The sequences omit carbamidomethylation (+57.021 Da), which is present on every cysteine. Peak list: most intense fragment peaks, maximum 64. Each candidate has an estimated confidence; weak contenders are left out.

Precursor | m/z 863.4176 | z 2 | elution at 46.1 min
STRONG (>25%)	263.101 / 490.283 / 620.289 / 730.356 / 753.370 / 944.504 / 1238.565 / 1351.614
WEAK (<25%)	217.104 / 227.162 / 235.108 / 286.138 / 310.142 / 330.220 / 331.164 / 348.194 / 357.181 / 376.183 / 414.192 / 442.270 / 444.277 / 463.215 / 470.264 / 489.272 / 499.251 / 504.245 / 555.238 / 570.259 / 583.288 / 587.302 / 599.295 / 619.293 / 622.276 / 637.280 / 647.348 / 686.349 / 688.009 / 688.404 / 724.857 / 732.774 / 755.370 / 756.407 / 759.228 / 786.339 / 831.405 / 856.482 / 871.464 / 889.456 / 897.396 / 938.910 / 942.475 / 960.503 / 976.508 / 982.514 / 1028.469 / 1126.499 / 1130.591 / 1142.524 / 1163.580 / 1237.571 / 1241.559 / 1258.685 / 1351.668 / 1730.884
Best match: DFILPNELETYDEK (prob. 0.90)
Mods: none
Error: +3.6 ppm
Protein match: Homogentisate 1,2-dioxygenase (SAMN05444388_10987, A0A1M5S2T9)
Organism: Flavobacterium johnsoniae
Neutral mass: 1724.821 Da
Fragment matches: 263.10 [b2]; 376.18 [b3]; 235.11 [a2]; 1237.57 [y10]; 489.27 [b4]; 942.48 [b8]; 619.29 [y10²⁺]; 348.19 [a3]; 637.28 [y5-H2O]

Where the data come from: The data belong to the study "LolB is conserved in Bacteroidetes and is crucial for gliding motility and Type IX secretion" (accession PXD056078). The sample is from Flavobacterium johnsoniae. The proteins had been digested by trypsin. Instrument for these spectra: timsTOF Pro.